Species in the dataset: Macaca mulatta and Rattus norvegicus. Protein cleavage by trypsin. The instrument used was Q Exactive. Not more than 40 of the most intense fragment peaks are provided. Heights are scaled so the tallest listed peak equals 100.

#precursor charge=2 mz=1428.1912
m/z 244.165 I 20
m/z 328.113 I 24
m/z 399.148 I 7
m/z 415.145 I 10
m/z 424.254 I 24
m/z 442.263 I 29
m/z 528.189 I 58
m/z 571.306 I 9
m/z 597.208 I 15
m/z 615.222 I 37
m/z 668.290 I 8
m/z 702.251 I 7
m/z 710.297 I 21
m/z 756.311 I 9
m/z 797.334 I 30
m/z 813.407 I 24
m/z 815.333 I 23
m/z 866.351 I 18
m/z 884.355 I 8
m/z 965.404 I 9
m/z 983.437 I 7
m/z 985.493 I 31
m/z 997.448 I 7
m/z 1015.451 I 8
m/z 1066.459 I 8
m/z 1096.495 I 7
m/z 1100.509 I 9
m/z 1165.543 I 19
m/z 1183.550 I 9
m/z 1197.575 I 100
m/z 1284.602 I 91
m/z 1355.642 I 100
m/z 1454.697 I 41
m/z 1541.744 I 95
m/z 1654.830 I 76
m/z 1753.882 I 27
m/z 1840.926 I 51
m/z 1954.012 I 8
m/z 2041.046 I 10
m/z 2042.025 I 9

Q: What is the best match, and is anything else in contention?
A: SLSPDDAESLSVLSVASPDTANQEPTPK (prob. 0.99)

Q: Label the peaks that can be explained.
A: 244.165: y2+, 328.113: PDD internal, 399.148: PDDA internal, 415.145: SPDD internal, 424.254: y4-H2O+, 442.263: y4+, 528.189: PDDAE internal, 571.306: y5+, 615.222: PDDAES internal, 668.290: b7-H2O+, 797.334: b8-H2O+, 813.407: y7+, 815.333: b8+, 884.355: b9-H2O+, 985.493: y9+, 997.448: b10-H2O+, 1015.451: b10+, 1100.509: y10+, 1183.550: b12-H2O+, 1197.575: y11+, 1284.602: y12+, 1355.642: y13+, 1454.697: y14+, 1541.744: y15+, 1654.830: y16+, 1753.882: y17+, 1840.926: y18+, 1954.012: y19+, 2041.046: y20+

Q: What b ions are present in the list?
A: b8 and b10.

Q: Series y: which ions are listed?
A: y2, y4, y5, y7, y9, y10, y11, y12, y13, y14, y15, y16, y17, y18, y19 and y20.

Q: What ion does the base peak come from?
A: m/z: 1197.575 | Ion: y11+ | Description: the last 11 residues (PDTANQEPTPK), charge 1+

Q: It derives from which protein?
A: Microtubule associated protein 1A (MAP1A, F6VXP6, Macaca mulatta), residues 1330 to 1357 (shared; other genes: 1).